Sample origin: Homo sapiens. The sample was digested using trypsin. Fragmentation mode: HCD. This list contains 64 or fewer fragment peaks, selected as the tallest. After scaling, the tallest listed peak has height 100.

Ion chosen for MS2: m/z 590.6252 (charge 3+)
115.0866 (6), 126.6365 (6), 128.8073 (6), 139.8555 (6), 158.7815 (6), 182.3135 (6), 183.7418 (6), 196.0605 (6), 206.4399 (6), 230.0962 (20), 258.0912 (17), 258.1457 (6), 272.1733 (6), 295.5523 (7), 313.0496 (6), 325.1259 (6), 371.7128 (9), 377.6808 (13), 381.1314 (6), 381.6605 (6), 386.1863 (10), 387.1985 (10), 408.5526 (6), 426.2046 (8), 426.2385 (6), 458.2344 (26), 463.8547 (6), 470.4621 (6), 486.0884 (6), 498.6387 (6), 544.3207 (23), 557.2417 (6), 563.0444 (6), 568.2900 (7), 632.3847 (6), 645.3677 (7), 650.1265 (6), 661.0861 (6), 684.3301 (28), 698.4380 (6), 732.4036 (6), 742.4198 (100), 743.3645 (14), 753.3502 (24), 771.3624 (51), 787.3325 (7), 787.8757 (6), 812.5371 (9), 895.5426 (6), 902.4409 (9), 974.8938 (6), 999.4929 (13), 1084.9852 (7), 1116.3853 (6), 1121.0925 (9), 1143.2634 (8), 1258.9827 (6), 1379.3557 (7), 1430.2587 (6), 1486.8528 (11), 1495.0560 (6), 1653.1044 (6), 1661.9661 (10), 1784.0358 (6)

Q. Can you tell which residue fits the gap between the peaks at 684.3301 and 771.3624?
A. For a gap of 87.0323, the match is serine (S), with residue mass 87.0320.

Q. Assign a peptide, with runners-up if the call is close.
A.
  RTEAPESPC[Carbamidomethyl]PTGSKPR: high, 99%

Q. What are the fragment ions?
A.
int. PC[Carbamidomethyl]-CO 230.0962
int. PC[Carbamidomethyl] 258.0912
y2 272.1733
y7++ 371.7128
b7++ 386.1863
b3 387.1985
b4 458.2344
y5 544.3207
y6 645.3677
b6 684.3301
y7 742.4198
a7 743.3645
b7-H2O 753.3502
b7 771.3624
y8 902.4409
y9 999.4929